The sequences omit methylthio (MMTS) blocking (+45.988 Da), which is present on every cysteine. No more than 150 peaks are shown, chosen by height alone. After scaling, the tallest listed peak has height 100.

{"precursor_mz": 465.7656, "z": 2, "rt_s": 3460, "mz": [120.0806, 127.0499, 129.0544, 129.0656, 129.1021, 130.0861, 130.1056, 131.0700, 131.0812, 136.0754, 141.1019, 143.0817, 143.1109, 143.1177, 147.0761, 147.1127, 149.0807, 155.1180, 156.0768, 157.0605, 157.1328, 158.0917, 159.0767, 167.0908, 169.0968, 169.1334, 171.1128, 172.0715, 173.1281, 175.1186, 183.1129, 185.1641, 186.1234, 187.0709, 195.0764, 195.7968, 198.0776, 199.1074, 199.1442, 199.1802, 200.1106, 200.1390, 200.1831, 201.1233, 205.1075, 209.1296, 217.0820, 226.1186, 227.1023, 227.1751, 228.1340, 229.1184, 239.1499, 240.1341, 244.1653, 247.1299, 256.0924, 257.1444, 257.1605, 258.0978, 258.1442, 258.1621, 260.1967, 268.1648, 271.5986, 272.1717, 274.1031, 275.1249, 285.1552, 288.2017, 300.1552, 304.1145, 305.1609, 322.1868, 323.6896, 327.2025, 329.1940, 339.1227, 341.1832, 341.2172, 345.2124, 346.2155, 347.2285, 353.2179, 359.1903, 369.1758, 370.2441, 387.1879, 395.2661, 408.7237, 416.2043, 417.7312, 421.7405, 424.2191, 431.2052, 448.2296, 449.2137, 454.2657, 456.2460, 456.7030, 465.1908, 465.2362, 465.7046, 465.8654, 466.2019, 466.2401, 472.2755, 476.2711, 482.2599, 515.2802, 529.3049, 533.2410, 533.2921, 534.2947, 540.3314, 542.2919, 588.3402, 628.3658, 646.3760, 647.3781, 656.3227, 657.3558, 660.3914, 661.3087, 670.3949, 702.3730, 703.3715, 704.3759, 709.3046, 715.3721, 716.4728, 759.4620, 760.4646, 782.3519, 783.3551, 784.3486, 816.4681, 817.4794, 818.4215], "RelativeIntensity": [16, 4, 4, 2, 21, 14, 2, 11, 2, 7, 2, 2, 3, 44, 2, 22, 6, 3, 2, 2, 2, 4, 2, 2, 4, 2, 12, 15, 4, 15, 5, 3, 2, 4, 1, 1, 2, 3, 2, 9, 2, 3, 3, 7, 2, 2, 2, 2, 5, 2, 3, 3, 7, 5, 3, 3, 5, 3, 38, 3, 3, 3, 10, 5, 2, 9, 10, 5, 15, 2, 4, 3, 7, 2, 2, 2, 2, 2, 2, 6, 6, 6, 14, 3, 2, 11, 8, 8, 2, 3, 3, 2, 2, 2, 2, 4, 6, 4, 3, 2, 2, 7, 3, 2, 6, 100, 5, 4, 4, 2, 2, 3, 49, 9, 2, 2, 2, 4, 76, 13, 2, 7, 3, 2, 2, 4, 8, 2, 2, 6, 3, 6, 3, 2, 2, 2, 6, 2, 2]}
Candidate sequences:
  GGGILGESIK	firm, 99%
Mods: none; Elemental formula: C40H71N11O14; Theoretical neutral mass: 929.5182 Da; Bonds covered: 7 of 9; Observed mass: 929.517 Da; Residues whose order the peaks leave open: none
Peak identities: y1-18 129.1021; y1-17 130.0861; y1-18+i 130.1056; y1 147.1127; b3 172.0715; int. GGI 228.1340; int. GES-18 256.0924; a4 257.1605; y5-18^2 258.1442; a4+i 258.1621; y2 260.1967; int. GES 274.1031; b4 285.1552; int. LGE 300.1552; y6^2 323.6896; int. GGIL 341.2172; y3 347.2285; int. LGES 387.1879; y4 476.2711; y5-18 515.2802; y5 533.2921; y5+i 534.2947; y6-18 628.3658; y6 646.3760; y6+i 647.3781; y7 759.4620; y7+i 760.4646

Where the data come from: Sample: Marchantia polymorpha. Protease used: trypsin. MS2 spectra: HCD, acquired on Orbitrap Exploris 480.